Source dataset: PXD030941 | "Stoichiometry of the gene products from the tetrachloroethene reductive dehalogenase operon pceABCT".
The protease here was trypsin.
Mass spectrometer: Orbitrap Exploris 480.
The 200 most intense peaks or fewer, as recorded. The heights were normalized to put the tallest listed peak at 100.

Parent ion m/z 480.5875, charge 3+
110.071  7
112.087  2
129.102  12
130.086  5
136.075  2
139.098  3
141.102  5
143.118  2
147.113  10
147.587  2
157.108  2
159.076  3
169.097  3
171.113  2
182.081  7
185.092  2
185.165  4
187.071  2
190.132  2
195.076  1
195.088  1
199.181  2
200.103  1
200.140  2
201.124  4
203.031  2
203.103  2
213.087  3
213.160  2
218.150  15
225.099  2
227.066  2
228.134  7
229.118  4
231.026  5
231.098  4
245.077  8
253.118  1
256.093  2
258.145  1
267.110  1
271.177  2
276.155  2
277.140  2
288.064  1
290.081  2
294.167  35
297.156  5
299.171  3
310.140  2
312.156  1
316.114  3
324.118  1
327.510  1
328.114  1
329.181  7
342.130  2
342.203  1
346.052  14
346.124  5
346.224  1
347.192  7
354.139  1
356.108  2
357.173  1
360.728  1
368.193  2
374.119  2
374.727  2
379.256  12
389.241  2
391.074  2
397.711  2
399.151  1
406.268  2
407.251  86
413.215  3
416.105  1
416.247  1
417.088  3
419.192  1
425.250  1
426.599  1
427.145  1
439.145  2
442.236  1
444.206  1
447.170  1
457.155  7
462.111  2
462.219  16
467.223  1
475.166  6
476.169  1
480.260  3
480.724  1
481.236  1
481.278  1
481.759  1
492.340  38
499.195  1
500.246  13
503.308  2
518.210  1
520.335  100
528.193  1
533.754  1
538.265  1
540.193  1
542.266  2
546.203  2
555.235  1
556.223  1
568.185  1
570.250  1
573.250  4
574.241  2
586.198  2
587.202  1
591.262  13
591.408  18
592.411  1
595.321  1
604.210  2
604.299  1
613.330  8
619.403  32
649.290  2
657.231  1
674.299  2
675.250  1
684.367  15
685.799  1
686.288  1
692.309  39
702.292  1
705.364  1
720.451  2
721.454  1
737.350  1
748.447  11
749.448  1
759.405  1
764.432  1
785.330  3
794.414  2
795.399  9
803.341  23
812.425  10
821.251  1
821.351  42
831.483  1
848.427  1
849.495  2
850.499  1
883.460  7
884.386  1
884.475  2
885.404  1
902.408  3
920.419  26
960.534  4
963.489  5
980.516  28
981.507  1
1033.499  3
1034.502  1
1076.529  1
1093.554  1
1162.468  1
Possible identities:
1. RHILVETEDEAK: 99%
Modifications: none; Elemental formula: C61H102N18O22; Cleavages seen: 10 of 11; Cleavage: one end was not made by the enzyme; Order not shown by the fragments: R1-H2
Ion assignments: 110.071 Imm-H, 112.087 Imm-R-NH3, 129.102 y1-H2O, 130.086 y1-NH3, 147.113 y1, 147.587 b2²⁺, 185.165 int. LV-CO, 200.140 y2-H2O, 201.124 y2-NH3, 203.103 int. ET-CO, 213.087 int. ET-H2O, 213.160 int. LV, 218.150 y2, 227.066 int. ED-H2O, 229.118 int. VE, 231.098 int. ET, 245.077 int. ED, 276.155 b2-H2O, 277.140 b2-NH3, 294.167 b2, 316.114 int. DEA, 328.114 int. TED-H2O, 329.181 y3-H2O, 342.203 int. LVE, 346.124 int. TED, 347.192 y3, 356.108 int. EDE-H2O, 374.119 int. EDE, 374.727 b6²⁺, 379.256 a3, 389.241 b3-H2O, 407.251 b3, 416.247 b7-H2O²⁺, 425.250 b7²⁺, 444.206 y4-H2O, 462.219 y4, 475.166 int. ETED, 476.169 int. ETED isotope, 492.340 a4, 503.308 b4-NH3, 520.335 b4, 573.250 y5-H2O, 574.241 y5-NH3, 591.262 y5, 591.408 a5, 592.411 a5 isotope, 619.403 b5, 674.299 y6-H2O, 692.309 y6, 720.451 a6, 721.454 a6 isotope, 748.447 b6, 749.448 b6 isotope, 803.341 y7-H2O, 821.351 y7, 831.483 b7-H2O, 849.495 b7, 850.499 b7 isotope, 902.408 y8-H2O, 920.419 y8, 960.534 b8-H2O, 1033.499 y9, 1034.502 y9 isotope, 1076.529 b9-NH3, 1093.554 b9